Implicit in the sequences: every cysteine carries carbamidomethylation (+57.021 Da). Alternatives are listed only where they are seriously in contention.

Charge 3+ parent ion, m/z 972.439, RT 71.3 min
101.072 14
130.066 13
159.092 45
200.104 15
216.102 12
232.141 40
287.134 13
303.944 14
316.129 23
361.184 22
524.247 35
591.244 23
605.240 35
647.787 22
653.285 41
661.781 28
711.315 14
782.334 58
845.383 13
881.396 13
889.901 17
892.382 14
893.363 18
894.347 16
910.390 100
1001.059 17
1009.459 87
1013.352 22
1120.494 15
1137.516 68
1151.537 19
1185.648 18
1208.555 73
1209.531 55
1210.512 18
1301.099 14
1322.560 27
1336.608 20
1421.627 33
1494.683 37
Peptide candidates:
- WEGDGNGHCPVLVGTQAQVQEEYEGR | firm
Theoretical neutral mass: 2914.2940 Da
Intensity explained: 78%
Backbone bonds with an ion: 15 of 25
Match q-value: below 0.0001
Species: Mus musculus
Order not shown by the fragments: W1-E2, G3-C9, P10-V11, G14-T15, G25-R26
Ion assignments: immonium Q at 101.072, immonium W at 159.092, internal QA at 200.104, y2+ at 232.141, internal GTQ at 287.134, b2+ at 316.129, y3+ at 361.184, y4+ at 524.247, b11++ at 605.240, y5+ at 653.285, b12++ at 661.781, b13++ at 711.315, y6+ at 782.334, b16-H2O++ at 845.383, b17++ at 889.901, y7-H2O+ at 892.382, y7-NH3+ at 893.363, y7+ at 910.390, y8+ at 1009.459, b9+ at 1013.352, y9-NH3+ at 1120.494, y9+ at 1137.516, y10+ at 1208.555, b12+ at 1322.560, y11+ at 1336.608, b13+ at 1421.627, y13+ at 1494.683

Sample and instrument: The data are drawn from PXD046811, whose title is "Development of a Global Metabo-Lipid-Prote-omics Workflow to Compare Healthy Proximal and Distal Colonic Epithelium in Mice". Organism of origin: Mus musculus. Conditions of this sample: genotype: wild type; health: healthy. Proteins were proteolysed with trypsin. Note that the data were acquired on Q Exactive HF-X with HCD fragmentation.